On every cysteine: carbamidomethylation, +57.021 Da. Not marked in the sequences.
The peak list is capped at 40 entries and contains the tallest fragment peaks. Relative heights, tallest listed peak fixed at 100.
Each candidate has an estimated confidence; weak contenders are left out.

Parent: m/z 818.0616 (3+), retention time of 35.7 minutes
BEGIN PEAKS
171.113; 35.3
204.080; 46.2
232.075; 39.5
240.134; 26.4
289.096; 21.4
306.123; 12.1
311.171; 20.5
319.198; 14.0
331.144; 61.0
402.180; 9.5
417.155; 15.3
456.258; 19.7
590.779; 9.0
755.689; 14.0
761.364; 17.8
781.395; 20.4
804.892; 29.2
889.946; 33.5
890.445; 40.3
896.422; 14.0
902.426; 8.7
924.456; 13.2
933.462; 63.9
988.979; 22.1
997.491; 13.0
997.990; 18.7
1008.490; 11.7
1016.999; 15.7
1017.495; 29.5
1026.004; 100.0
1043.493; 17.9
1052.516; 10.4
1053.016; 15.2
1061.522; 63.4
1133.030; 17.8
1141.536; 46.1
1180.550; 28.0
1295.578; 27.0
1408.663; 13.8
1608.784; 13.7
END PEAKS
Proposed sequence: AVCAGQSGISLIDHFDTSHHATK [99%]
Mass error: +1.2 ppm
Bond coverage: 15 of 22
From protein: 3-oxoacyl-[acyl-carrier-protein] synthase 2 (fabF, A0A6L9JLJ1)
Protein positions: 27-49
Protein's organism: Photorhabdus laumondii
Neutral mass: 2451.163 Da
Interpreted peaks: b2+ = 171.113, int(CA-CO) = 204.080, int(CA) = 232.075, int(CAG) = 289.096, y3+ = 319.198, b3+ = 331.144, b4+ = 402.180, int(CAGQ) = 417.155, y4+ = 456.258, y10++ = 590.779, y21+++ = 761.364, y7+ = 781.395, y14++ = 804.892, y16++ = 889.946, y16++ M+1 = 890.445, y8+ = 896.422, y17-H2O++ = 924.456, y17++ = 933.462, y18-NH3++ = 988.979, y18++ = 997.491, y18++ M+1 = 997.990, y19-H2O++ = 1016.999, y19-NH3++ = 1017.495, y19++ = 1026.004, y9+ = 1043.493, y20-H2O++ = 1052.516, y20-NH3++ = 1053.016, y20++ = 1061.522, y21-NH3++ = 1133.030, y21++ = 1141.536, y10+ = 1180.550, y11+ = 1295.578, y12+ = 1408.663, y14+ = 1608.784

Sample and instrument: Species: Photorhabdus laumondii. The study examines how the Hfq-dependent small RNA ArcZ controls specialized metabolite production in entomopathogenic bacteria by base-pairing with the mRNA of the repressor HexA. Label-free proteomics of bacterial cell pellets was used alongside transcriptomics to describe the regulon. Proteins were proteolysed with trypsin. Acquisition instrument: Q Exactive.